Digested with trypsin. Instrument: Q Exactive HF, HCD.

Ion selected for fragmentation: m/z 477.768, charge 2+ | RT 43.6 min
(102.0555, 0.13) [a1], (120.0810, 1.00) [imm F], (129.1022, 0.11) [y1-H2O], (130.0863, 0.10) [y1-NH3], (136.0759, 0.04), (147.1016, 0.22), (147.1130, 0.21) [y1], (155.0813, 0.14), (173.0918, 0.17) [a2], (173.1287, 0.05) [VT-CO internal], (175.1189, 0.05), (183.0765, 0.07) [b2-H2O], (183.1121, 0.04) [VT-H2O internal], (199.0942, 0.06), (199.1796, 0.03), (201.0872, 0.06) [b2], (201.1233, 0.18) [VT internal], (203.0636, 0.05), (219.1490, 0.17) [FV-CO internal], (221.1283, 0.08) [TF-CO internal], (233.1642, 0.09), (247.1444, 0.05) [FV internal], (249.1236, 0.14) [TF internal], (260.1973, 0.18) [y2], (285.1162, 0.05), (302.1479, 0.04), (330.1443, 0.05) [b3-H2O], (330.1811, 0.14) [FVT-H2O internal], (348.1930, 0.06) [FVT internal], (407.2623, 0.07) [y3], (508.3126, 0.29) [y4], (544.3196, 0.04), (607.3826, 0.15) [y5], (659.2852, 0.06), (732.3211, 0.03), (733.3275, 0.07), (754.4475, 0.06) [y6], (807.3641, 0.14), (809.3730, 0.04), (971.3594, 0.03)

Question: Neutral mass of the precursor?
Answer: 953.521 Da [(m/z − 1.00728) × 2].

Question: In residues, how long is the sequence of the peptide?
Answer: Number of residues: 8.

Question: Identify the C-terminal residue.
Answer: The residue is lysine (K).

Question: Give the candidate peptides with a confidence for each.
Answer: EAFVTFIK - 99%

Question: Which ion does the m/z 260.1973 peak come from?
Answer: The peak at m/z 260.1973 is assigned to y2, which represents the last 2 residues (IK), charge 1+.